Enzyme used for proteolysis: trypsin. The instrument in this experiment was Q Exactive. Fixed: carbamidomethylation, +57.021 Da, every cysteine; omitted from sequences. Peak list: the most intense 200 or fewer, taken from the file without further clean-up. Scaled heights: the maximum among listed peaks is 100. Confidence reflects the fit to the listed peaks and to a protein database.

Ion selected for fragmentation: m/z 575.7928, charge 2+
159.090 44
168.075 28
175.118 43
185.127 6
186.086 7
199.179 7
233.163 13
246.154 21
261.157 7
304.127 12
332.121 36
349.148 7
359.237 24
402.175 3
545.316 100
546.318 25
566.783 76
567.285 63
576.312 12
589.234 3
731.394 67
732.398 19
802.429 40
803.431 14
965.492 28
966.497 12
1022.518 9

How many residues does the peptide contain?
9 residues long.

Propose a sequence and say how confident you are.
QGYAWWIAR
ID confidence: firm

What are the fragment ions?
175.118 = y_1+, 246.154 = y_2+, 359.237 = y_3+, 545.316 = y_4+, 731.394 = y_5+, 802.429 = y_6+, 965.492 = y_7+, 1022.518 = y_8+, 186.086 = b_2+, 349.148 = b_3+, 168.075 = b_2-H2O+, 332.121 = b_3-NH3+, 402.175 = b_4-H2O+, 589.234 = b_5-NH3+, 566.783 = precursor-H2O++, 185.127 = internal-IA, 159.090 = imm. W, 546.318 = y_4+ 13C, 567.285 = precursor-H2O++ 13C, 732.398 = y_5+ 13C, 803.431 = y_6+ 13C, 966.497 = y_7+ 13C

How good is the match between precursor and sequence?
By calculation the m/z is 575.7933, which means an error of -0.8 ppm.